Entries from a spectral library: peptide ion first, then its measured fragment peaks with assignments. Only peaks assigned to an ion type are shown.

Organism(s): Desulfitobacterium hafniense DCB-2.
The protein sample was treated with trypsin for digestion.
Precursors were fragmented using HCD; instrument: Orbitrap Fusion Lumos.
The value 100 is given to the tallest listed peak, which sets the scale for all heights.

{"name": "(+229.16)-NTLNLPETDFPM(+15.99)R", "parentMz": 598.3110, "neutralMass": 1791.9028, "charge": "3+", "x": [120.081,158.093,175.120,199.109,200.140,217.083,227.104,228.135,230.171,258.157,310.141,316.220,328.152,344.215,355.211,402.182,417.268,419.209,427.253,443.179,445.263,472.729,495.724,496.225,502.280,504.729,530.353,540.337,558.348,566.278,590.248,617.307,644.396,654.380,655.365,672.391,681.305,718.355,757.480,768.449,782.353,785.475,847.398,893.385,911.396,944.451,1008.449], "rel_int": [4,1,8,16,2,1,15,1,8,1,1,2,3,12,12,3,8,7,4,5,48,1,2,2,43,2,7,3,35,11,2,7,14,1,2,100,4,21,9,2,7,15,18,2,5,41,7], "label": ["immonium F","y_1-NH3","y_1","int. PE-CO","int. LN-CO","int. TD","int. PE","int. LN","cleaved tag","y_2-CH4SO","int. PET-H2O","a_1","int. PET","b_1","y_3-CH4SO","y_3-NH3","a_2","y_3","b_2-H2O","int. PETD","b_2","y_8-CH4SO^2","y_8-H2O^2","y_8-H2O^2 isotope","y_4-CH4SO","y_8^2","a_3","b_3-H2O","b_3","y_4","int. PETDF","y_5-CH4SO","a_4","b_4-H2O","b_4-NH3","b_4","y_5","y_6-CH4SO","a_5","b_5-NH3","y_6","b_5","y_7-CH4SO","y_7-H2O","y_7","y_8-CH4SO","y_8"]}
Posterior probability: 0.99